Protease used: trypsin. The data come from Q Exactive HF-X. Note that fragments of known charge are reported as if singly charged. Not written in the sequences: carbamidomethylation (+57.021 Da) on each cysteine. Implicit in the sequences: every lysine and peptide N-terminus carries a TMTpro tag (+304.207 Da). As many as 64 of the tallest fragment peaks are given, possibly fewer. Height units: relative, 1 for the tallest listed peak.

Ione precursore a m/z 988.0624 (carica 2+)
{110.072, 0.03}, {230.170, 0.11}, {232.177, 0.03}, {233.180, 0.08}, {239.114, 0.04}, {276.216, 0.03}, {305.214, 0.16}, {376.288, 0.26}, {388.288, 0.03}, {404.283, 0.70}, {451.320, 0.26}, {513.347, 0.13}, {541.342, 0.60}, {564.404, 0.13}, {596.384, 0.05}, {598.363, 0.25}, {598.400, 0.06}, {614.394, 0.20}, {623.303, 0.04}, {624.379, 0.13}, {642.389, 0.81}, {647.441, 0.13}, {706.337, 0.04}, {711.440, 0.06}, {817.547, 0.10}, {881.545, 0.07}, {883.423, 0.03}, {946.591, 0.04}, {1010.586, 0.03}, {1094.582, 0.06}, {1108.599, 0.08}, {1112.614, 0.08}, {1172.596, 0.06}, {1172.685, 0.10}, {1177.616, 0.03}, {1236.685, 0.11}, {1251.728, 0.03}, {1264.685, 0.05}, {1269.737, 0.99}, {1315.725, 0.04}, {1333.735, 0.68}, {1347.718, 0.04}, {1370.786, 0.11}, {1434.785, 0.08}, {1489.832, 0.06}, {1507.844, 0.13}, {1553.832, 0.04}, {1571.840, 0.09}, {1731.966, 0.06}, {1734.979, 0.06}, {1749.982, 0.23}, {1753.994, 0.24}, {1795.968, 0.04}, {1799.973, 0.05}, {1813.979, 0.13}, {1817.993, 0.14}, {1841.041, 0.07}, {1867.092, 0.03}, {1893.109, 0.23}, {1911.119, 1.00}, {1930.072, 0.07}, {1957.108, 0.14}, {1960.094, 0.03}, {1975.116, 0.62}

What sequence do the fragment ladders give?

In neutral form, the 2+ precursor at m/z 988.0624 has a mass of 1974.110 Da.

The y series is read from the C-terminus and starts from water plus a proton (19.018):
y1 451.320: +432.302 = K(+304.21)
y2 564.404: +113.084 = L/I
y3 711.440: +147.036 = M(+15.99)
y5 881.545: +170.105 = a gap, perhaps A + V, or G + L/I
y6 1010.586: +129.041 = E
y8 1236.685: +226.099 = a gap, perhaps E + P
y9 1333.735: +97.050 = P
y10 1434.785: +101.050 = T
y11 1571.840: +137.055 = H
Whole peptide (MH+) minus the last y ion: 403.28 = V with the terminal +304.21

Beginning at a proton (1.007), read the b ions from the N-terminus:
b1 404.283: +403.276 = V with the terminal +304.21
b2 541.342: +137.059 = H
b3 642.389: +101.047 = T
b(n) 1094.582: +452.193 = a gap that this step does not resolve
b(n) 1264.685: +170.103 = a gap, perhaps A + V, or G + L/I
Last b -> MH+ - H2O (whole peptide): 692.42 = a gap that this step does not resolve

Result: VHTP[226.099 Da]E[170.103 Da]M[Oxidation]LK, incomplete where a mass is shown. Leu and Ile weigh the same, so both are written L.

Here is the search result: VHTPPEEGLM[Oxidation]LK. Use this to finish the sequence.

PE accounts for the 226.099 gap (calc. 226.095).
GL accounts for the 170.103 gap (calc. 170.106).
Calculated mass 1974.111 Da; observed 1974.110 Da.

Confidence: 99%
Ion assignments: imm. H = 110.072, internal-HT = 239.114, intact tag = 305.214, a1 = 376.288, b1 = 404.283, y1 = 451.320, a2 = 513.347, b2 = 541.342, y2 = 564.404, a3 = 614.394, internal-PPEEGL = 623.303, b3-H2O = 624.379, b3 = 642.389, y3-CH4SO = 647.441, y3 = 711.440, y5-CH4SO = 817.547, y5 = 881.545, y6-CH4SO = 946.591, y6 = 1010.586, b7 = 1094.582, y8-CH4SO = 1172.685, y8 = 1236.685, b9 = 1264.685, y9-CH4SO = 1269.737, y9-H2O = 1315.725, y9 = 1333.735, b10-CH4SO = 1347.718, y10-CH4SO = 1370.786, y10 = 1434.785, y11-CH4SO = 1507.844, y11-H2O = 1553.832, y11 = 1571.840, precursor = 1975.116